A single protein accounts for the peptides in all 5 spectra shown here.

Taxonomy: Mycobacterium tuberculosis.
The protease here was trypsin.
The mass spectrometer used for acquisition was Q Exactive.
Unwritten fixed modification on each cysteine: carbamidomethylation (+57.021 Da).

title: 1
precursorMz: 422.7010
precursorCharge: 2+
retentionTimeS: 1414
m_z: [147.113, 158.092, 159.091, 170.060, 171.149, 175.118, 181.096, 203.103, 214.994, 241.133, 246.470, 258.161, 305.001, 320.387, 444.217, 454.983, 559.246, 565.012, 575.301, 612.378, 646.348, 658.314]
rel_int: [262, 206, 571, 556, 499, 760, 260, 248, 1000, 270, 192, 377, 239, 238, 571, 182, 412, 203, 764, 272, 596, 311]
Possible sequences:
#1 WVDGPDR (99%)
Explained peaks: y1-NH3 = 158.09 | immonium W = 159.09 | y1 = 175.12 | a2 = 258.16 | y4 = 444.22 | y5 = 559.25 | y6 = 658.31

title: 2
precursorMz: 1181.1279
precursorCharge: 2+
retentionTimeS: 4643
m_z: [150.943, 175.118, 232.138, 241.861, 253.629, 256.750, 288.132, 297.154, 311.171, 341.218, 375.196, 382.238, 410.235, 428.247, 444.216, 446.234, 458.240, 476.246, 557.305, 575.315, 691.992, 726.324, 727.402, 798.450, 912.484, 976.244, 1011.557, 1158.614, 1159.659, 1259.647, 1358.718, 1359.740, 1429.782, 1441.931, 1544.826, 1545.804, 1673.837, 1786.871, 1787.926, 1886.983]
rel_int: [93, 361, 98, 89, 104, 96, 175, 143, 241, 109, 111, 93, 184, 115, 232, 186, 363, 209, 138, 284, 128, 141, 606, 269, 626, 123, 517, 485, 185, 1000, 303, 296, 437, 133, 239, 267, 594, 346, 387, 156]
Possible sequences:
#1 GLFSAVIEDAVTFVNAPALAAER (99%)
Explained peaks: y1 = 175.12 | y3 = 375.20 | y4 = 446.23 | b5-H2O = 458.24 | b5 = 476.25 | b6-H2O = 557.31 | b6 = 575.32 | y7 = 727.40 | y8 = 798.45 | y9 = 912.48 | y10 = 1011.56 | y11 = 1158.61 | y12 = 1259.65 | y13 = 1358.72 | y14 = 1429.78 | y15 = 1544.83 | b15-H2O = 1545.80 | y16 = 1673.84

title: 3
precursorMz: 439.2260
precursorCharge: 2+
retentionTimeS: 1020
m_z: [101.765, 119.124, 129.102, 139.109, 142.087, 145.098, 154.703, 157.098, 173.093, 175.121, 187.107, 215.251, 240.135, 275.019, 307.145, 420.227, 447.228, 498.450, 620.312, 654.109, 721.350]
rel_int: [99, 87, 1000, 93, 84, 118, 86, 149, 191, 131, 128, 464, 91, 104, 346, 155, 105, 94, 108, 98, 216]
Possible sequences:
#1 GVTAEICK (99%)
Explained peaks: a2 = 129.10 | TA-CO internal = 145.10 | b2 = 157.10 | TA internal = 173.09 | b3-H2O = 240.14 | y2 = 307.15 | y3 = 420.23 | y5 = 620.31 | y6 = 721.35

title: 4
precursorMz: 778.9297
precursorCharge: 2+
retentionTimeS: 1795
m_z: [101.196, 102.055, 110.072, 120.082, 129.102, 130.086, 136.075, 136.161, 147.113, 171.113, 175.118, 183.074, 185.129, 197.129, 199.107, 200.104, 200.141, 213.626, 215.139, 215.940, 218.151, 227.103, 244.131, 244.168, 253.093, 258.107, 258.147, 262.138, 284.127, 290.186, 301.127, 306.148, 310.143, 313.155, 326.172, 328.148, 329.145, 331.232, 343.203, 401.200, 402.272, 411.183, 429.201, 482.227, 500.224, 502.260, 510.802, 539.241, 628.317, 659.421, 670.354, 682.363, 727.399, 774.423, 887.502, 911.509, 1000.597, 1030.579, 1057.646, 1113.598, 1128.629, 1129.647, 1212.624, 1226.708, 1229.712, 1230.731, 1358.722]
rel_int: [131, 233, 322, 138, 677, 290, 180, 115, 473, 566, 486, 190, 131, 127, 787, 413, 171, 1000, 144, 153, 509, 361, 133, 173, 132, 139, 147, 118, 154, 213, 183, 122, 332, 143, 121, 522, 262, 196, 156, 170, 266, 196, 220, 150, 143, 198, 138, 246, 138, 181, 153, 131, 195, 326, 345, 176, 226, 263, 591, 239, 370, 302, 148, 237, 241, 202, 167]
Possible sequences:
#1 TPETAGLIDKEALAK (99%)
Explained peaks: immonium E = 102.06 | y1-H2O = 129.10 | y1-NH3 = 130.09 | y1 = 147.11 | a2 = 171.11 | b2 = 199.11 | y2-H2O = 200.14 | y2 = 218.15 | b3-H2O = 310.14 | b3 = 328.15 | y3 = 331.23 | y4 = 402.27 | b4-H2O = 411.18 | b4 = 429.20 | b5-H2O = 482.23 | b6-H2O = 539.24 | y6 = 659.42 | b7 = 670.35 | y7 = 774.42 | y9 = 1000.60 | y10 = 1057.65 | y12 = 1229.71

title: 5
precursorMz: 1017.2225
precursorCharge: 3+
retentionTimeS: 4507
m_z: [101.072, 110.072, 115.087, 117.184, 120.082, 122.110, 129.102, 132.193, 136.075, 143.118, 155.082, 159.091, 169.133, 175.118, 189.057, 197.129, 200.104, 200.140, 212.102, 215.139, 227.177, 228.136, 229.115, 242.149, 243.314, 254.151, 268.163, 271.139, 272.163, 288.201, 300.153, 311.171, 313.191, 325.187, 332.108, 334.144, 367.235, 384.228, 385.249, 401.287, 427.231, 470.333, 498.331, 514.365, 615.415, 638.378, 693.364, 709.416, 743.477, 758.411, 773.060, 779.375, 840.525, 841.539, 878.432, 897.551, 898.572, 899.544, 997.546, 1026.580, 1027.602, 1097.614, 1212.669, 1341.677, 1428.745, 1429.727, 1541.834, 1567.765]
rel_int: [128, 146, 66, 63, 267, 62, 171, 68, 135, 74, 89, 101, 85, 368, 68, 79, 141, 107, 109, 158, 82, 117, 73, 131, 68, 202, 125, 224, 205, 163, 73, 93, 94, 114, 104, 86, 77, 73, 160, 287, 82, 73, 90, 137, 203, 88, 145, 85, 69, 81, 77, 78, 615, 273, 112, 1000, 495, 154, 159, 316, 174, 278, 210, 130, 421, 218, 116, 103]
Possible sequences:
#1 IGTLLGTAGVNIQAAQLSEDAEGPGATILLR (99%)
Explained peaks: immonium Q = 101.07 | a2 = 143.12 | GP internal = 155.08 | y1 = 175.12 | TL-H2O internal = 197.13 | QA internal = 200.10 | NI-CO internal = 200.14 | GPG internal = 212.10 | TL internal = 215.14 | LL internal = 227.18 | NI internal = 228.14 | IQ internal = 242.15 | b3-H2O = 254.15 | GVN internal = 271.14 | b3 = 272.16 | y2 = 288.20 | SED internal = 332.11 | b4-H2O = 367.24 | b4 = 385.25 | y3 = 401.29 | NIQA internal = 427.23 | a5 = 470.33 | b5 = 498.33 | y4 = 514.37 | y5 = 615.42 | b7-H2O = 638.38 | b8-H2O = 709.42 | y7 = 743.48 | y8 = 840.53 | y9 = 897.55 | y10 = 1026.58 | y11 = 1097.61 | y12 = 1212.67 | y13 = 1341.68 | y14 = 1428.75 | y15 = 1541.83

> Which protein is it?
D-3-phosphoglycerate dehydrogenase (serA, P9WNX3).

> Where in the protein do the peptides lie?
WVDGPDR (28-34), TPETAGLIDKEALAK (206-220), GLFSAVIEDAVTFVNAPALAAER (371-393), GVTAEICK (394-401), IGTLLGTAGVNIQAAQLSEDAEGPGATILLR (470-500).

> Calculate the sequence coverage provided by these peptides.
84 of 528 residues covered (16%).